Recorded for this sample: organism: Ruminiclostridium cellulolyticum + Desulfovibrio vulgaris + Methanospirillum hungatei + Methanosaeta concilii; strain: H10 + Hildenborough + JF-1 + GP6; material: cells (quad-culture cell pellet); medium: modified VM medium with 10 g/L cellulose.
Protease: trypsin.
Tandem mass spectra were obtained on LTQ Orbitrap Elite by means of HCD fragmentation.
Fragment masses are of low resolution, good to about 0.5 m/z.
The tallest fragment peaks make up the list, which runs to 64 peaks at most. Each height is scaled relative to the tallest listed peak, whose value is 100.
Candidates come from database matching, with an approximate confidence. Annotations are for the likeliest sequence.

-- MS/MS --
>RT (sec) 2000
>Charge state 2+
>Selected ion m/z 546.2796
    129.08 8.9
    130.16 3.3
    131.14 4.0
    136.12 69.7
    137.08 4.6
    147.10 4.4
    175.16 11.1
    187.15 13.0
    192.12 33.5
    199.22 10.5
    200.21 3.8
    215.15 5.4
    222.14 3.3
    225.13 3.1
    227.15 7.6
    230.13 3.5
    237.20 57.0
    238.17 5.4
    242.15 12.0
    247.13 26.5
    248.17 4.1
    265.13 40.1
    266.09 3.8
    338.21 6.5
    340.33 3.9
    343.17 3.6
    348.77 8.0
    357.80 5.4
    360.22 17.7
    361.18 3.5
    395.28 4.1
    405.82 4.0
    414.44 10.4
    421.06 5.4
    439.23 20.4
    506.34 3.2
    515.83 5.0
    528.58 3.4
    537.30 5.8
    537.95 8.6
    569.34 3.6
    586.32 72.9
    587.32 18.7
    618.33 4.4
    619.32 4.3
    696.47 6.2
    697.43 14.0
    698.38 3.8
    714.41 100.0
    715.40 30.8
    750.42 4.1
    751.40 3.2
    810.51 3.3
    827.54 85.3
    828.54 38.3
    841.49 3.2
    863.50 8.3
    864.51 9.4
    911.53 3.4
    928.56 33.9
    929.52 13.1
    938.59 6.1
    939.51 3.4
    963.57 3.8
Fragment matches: 175.16 -> y(1) | 237.20 -> a(2) | 247.13 -> b(2)-H2O | 265.13 -> b(2) | 338.21 -> y(2) | 357.80 -> y(5)²⁺ | 360.22 -> b(3)-H2O | 414.44 -> y(6)²⁺ | 439.23 -> y(3) | 506.34 -> b(4) | 537.30 -> precursor-H2O²⁺ | 569.34 -> y(4)-NH3 | 586.32 -> y(4) | 587.32 -> y(4) isotope | 696.47 -> y(5)-H2O | 697.43 -> y(5)-NH3 | 698.38 -> y(5)-NH3 isotope | 714.41 -> y(5) | 715.40 -> y(5) isotope | 810.51 -> y(6)-NH3 | 827.54 -> y(6) | 828.54 -> y(6) isotope | 911.53 -> y(7)-NH3 | 928.56 -> y(7) | 929.52 -> y(7) isotope
Peptide: YTIQFTYR (confident)
Modifications: none | Formula: C52H74N12O14 | Monoisotopic mass: 1090.5447 Da | Precursor error: -0.1 ppm | Share of listed intensity explained: 68% | Backbone bonds with an ion: 7 of 7 | Protein's organism: Ruminiclostridium cellulolyticum | Precursor neutral mass: 1090.545 Da | Order not shown by the fragments: none